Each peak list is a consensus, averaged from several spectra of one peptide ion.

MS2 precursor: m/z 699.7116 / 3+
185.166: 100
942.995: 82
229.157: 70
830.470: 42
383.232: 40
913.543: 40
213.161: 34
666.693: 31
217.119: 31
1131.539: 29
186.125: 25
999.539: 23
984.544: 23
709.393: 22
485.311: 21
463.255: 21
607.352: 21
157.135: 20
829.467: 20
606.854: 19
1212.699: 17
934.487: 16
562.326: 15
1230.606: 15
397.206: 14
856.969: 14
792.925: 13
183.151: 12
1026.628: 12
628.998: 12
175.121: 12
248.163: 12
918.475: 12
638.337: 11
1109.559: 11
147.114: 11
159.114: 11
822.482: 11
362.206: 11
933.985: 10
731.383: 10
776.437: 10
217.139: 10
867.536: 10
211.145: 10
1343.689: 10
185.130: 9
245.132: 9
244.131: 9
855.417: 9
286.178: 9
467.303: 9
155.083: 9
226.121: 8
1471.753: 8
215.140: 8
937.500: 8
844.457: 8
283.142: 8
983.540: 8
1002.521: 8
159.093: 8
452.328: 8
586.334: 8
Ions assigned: y1 (147.114) | y2 (248.163) | y3 (362.206) | y4 (463.255) | y5 (562.326) | y6 (709.393) | y7 (822.482) | y8 (937.500) | y10 (1131.539) | y11 (1230.606) | y12 (1343.689) | y13 (1471.753) | y14++ (792.925) | y15++ (856.969) | y17++ (942.995) | y17+++ (628.998) | y18++ (999.539) | y18+++ (666.693) | b2 (213.161) | b8 (867.536) | b12++ (638.337) | y17-H2O++ (933.985) | y17-NH3++ (934.487) | a2 (185.166) | internal-DK (244.131)
ID: VLGDKIQLVGDDLFVTNTK and a sodium ion in place of a proton (+21.982 Da), position not fixed by the fragments 0.99
Taxon: Escherichia coli

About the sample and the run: The sample under study is from Escherichia coli. Fragmentation: HCD.